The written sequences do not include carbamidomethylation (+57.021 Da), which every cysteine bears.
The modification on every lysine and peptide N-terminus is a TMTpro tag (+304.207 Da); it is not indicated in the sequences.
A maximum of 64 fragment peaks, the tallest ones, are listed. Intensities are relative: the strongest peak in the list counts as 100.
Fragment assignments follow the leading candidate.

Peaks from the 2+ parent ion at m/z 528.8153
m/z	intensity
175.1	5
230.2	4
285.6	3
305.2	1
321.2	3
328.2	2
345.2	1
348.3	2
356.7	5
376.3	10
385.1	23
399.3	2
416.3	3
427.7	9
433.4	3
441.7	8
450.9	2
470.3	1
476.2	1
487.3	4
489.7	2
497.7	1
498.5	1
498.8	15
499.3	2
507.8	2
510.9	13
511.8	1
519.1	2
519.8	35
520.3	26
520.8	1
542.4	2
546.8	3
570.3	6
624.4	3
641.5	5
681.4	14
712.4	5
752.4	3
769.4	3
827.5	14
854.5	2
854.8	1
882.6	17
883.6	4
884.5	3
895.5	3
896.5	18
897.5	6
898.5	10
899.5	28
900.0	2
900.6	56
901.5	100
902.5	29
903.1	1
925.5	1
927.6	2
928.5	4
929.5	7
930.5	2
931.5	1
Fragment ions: 175.1 = y1+, 345.2 = y3+, 416.3 = y4+, 487.3 = y5+, 624.4 = y6+, 681.4 = y7+, 376.3 = b1+, 433.4 = b2+, 570.3 = b3+, 641.5 = b4+, 712.4 = b5+, 769.4 = b6+, 385.1 = b6++, 882.6 = b7+, 441.7 = b7++, 542.4 = a3+, 519.8 = precursor-H2O++, 883.6 = b7+ iso1
Interpretation: AGHAAGLR
Posterior probability: 99%
Elemental formula: C39[13C]7H78N14[15N]2O12
Calculated mass: 1055.6161 Da
Mass error: -0.0 ppm
Share of listed intensity explained: 28%
Bond coverage: 7 of 7
Source protein: Radical SAM domain protein (KY5_6968c, A0A291QKE9)
Protein's organism: Streptomyces formicae
Order not fixed by the main ion series: none

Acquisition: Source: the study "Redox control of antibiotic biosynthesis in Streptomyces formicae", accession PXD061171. Biological source: Streptomyces formicae. Protein digestion was performed with trypsin. The measurements used Orbitrap Eclipse as the mass spectrometer and CID for fragmentation. The fragment scans are low resolution (about ±0.5 m/z).